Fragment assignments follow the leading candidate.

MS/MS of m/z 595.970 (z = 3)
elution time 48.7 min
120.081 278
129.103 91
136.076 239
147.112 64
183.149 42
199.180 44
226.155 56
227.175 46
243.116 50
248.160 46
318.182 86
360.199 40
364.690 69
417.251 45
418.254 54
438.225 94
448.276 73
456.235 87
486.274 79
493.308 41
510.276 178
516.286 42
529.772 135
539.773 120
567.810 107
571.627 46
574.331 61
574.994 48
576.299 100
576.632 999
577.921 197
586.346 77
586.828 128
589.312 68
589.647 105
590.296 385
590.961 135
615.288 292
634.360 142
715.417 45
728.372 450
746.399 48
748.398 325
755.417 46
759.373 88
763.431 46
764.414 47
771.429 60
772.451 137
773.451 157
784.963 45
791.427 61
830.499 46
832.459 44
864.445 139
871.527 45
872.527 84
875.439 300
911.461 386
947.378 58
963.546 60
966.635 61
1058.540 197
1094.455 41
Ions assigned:
| m/z | ion |
|---|---|
| 147.112 | y1 |
| 248.160 | y2 |
| 448.276 | y4 |
| 634.360 | y5 |
| 748.398 | y6 |
| 911.461 | y7 |
| 456.235 | y7 2+ |
| 1058.540 | y8 |
| 529.772 | y8 2+ |
| 615.288 | b5 |
| 728.372 | b6 |
| 364.690 | b6 2+ |
| 875.439 | b7 |
| 438.225 | b7 2+ |
| 129.103 | y1-H2O |
| 590.296 | precursor-NH3 3+ |
| 120.081 | F immonium |
| 136.076 | Y immonium |
Ranking:
1. HNLSYLFYNWSITK	high
PTMs: none | Calculated mass: 1784.8886 Da | Bonds covered: 8 of 13 | Order taken from the database: H1-Y5, S11-I12

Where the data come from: Experimental condition: run type: standard. Fragmentation used: HCD. Material: synthetic peptides.